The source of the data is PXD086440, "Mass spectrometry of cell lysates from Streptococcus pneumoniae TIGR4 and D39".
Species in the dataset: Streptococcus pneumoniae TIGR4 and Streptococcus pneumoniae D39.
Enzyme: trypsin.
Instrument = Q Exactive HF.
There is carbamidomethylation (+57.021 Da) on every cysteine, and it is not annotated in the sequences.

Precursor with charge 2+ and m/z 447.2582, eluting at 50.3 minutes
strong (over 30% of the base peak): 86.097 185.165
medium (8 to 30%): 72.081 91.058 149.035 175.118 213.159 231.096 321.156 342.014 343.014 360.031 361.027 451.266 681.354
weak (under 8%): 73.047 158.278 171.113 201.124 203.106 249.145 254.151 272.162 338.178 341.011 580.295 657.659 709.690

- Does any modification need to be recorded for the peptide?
  None to report.

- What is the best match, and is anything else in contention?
  1) IVTEIYR, high, 99%

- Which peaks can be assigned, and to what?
  72.081 is Imm-V; 86.097 is Imm-L/I; 175.118 is y1; 185.165 is a2; 201.124 is internal VT; 213.159 is b2; 231.096 is internal TE; 321.156 is y2-NH3; 338.178 is y2; 451.266 is y3; 681.354 is y5

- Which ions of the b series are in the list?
  b2.

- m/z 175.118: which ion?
  mz=175.118; ion=y1; description=the last residue (R), charge 1+

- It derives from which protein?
  Formate--tetrahydrofolate ligase (fhs, Q04K90, Streptococcus pneumoniae), residues 451 to 457.